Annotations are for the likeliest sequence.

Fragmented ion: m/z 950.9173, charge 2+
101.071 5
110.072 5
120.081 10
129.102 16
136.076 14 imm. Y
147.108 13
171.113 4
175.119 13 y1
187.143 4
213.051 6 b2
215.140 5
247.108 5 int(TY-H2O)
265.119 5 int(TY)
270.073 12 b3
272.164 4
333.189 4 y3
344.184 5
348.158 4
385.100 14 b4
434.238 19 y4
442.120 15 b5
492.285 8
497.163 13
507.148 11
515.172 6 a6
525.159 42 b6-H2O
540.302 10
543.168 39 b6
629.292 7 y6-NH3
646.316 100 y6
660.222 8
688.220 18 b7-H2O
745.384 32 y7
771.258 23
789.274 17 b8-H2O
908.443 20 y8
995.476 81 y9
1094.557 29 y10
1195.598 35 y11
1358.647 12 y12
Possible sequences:
1. DN(-17.03)GDGTYTVSYVPDTTGR (prob. 0.75)

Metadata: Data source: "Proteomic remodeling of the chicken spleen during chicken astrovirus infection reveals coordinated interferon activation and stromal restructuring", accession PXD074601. Sample source (organism): Gallus gallus. Conditions of this sample: strain: specific-pathogen-free White Leghorn; material: spleen; time: 4 days post-infection. Peptides were generated by digestion with trypsin. The data come from Q Exactive.